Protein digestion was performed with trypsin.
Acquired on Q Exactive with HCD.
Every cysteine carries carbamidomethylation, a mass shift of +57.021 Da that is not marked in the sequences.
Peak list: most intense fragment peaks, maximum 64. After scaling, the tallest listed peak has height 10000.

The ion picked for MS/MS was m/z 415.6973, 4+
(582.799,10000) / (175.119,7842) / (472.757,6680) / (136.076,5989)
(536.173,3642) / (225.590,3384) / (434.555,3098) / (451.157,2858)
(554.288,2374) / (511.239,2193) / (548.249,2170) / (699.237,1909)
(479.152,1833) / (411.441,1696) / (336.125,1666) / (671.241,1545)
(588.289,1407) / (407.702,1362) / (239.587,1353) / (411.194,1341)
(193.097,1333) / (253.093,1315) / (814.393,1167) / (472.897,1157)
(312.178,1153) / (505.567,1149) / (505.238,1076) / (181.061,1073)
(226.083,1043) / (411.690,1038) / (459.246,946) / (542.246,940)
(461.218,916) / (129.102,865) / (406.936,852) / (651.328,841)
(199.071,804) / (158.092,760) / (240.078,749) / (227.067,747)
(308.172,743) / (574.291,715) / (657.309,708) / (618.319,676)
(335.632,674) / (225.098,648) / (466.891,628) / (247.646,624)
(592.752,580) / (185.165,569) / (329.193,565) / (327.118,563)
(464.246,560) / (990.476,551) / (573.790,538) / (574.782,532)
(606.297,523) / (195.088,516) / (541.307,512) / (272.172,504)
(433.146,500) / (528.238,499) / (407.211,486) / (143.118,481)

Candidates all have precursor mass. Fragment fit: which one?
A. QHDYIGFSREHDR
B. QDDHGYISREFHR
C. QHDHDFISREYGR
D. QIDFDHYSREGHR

The answer is QDDHGYISREFHR, option B.

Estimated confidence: 99%
Fragment annotation: y1 +R at 175.119 | y2 +H at 312.178 | y3 +F at 459.246 | y4 +E at 588.289 | y7^2+ +ISR at 472.757 | y8^2+ +Y at 554.288 | y9^2+ +G at 582.799 | y10^2+ +H at 651.328 | y10^3+ at 434.555 | y11^3+ +D at 472.897 | y12^3+ +D at 511.239 | y1-NH3 at 158.092 | y6-NH3 at 814.393 | y6-H2O^2+ at 407.211 | y6-NH3^2+ at 407.702 | y7-NH3^2+ at 464.246 | y9-H2O^2+ at 573.790 | y9-NH3^2+ at 574.291 | b2-H2O at 226.083 | b2-NH3 at 227.067 | b4-NH3 at 479.152 | b4-H2O^2+ at 239.587 | b4-NH3^2+ at 240.078 | b5-NH3 at 536.173 | b6-NH3 at 699.237 | b10-NH3^2+ at 592.752 | p-H2O^4+ at 411.194 | p-NH3^4+ at 411.441 | HG internal at 195.088 | DH-CO internal at 225.098 | DH internal at 253.093 | imm(Y) at 136.076 | p-NH3^4+ isotope at 411.690